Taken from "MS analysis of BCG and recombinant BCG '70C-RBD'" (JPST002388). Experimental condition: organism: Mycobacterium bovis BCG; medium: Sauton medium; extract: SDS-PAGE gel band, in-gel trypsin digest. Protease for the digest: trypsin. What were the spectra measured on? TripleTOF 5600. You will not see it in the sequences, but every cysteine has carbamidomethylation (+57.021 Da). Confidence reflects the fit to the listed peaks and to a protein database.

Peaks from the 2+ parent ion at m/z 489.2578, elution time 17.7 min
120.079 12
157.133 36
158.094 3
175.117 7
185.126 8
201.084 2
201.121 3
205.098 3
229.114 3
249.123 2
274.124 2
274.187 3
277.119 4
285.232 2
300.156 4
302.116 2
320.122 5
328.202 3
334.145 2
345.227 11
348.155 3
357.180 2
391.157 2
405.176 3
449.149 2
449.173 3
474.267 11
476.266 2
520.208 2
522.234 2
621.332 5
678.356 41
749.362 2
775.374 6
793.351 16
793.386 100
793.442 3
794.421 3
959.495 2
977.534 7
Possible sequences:
- AIDGFEAVR [firm]
Mods: none
Chemical formula: C43H68N12O14
Interpreted peaks: 120.079 [immonium F]; 157.133 [a2]; 158.094 [y1-NH3]; 175.117 [y1]; 185.126 [b2]; 201.084 [int. EA]; 201.121 [int. ID-CO]; 205.098 [int. GF]; 229.114 [int. ID]; 249.123 [int. FE-CO]; 274.187 [y2]; 277.119 [int. FE]; 300.156 [b3]; 320.122 [int. DGF]; 328.202 [y3-NH3]; 334.145 [int. GFE]; 345.227 [y3]; 348.155 [int. FEA]; 357.180 [b4]; 405.176 [int. GFEA]; 449.173 [int. DGFE]; 474.267 [y4]; 621.332 [y5]; 678.356 [y6]; 775.374 [y7-H2O]; 793.386 [y7]